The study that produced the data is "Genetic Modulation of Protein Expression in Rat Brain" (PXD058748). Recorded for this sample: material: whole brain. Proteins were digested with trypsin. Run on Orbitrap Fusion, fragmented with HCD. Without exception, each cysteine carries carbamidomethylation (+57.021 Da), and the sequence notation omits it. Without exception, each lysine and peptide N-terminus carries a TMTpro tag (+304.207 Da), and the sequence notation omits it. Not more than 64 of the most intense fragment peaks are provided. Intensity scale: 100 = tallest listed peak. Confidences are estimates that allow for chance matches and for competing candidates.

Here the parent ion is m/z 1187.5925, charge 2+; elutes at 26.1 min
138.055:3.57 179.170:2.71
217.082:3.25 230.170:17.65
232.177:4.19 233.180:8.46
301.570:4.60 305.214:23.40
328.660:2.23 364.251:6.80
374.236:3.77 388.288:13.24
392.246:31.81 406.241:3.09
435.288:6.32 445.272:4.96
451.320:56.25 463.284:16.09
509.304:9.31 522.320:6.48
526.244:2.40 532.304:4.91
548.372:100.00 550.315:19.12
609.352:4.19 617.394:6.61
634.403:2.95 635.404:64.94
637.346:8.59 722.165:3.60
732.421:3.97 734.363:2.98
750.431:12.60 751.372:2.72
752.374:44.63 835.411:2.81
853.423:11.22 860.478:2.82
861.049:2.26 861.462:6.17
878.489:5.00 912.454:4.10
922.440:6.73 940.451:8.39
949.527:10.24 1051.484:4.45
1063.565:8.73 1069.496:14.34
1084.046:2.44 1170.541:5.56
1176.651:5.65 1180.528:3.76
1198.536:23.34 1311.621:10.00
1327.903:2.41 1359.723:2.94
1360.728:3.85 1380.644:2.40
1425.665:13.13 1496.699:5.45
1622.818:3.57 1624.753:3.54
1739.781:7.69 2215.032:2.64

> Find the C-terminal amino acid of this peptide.
K, lysine.

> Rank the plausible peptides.
SASSDTSEELNAQDSPK, 0.99

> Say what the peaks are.
| m/z | ion |
|---|---|
| 451.320 | y1 |
| 548.372 | y2 |
| 635.404 | y3 |
| 750.431 | y4 |
| 878.489 | y5 |
| 949.527 | y6 |
| 1063.565 | y7 |
| 1176.651 | y8 |
| 1622.818 | y12 |
| 392.246 | b1 |
| 463.284 | b2 |
| 550.315 | b3 |
| 637.346 | b4 |
| 752.374 | b5 |
| 853.423 | b6 |
| 940.451 | b7 |
| 1069.496 | b8 |
| 1198.536 | b9 |
| 1311.621 | b10 |
| 1425.665 | b11 |
| 1496.699 | b12 |
| 1624.753 | b13 |
| 1739.781 | b14 |
| 617.394 | y3-H2O |
| 732.421 | y4-H2O |
| 860.478 | y5-H2O |
| 861.462 | y5-NH3 |
| 445.272 | b2-H2O |
| 532.304 | b3-H2O |
| 734.363 | b5-H2O |
| 835.411 | b6-H2O |
| 922.440 | b7-H2O |
| 1051.484 | b8-H2O |
| 1180.528 | b9-H2O |
| 364.251 | a1 |
| 435.288 | a2 |
| 522.320 | a3 |
| 609.352 | a4 |
| 912.454 | a7 |
| 1170.541 | a9 |
| 217.082 | DT internal |
| 305.214 | intact tag |

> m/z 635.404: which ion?
The m/z 635.404 peak is y3, meaning the last 3 residues (SPK), charge 1+.

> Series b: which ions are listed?
b1, b2, b3, b4, b5, b6, b7, b8, b9, b10, b11, b12, b13 and b14.

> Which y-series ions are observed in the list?
y1, y2, y3, y4, y5, y6, y7, y8 and y12.

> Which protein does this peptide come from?
Na(+)/H(+) exchange regulatory cofactor NHE-RF1 (Nherf1, Q9JJ19), residues 285 to 301.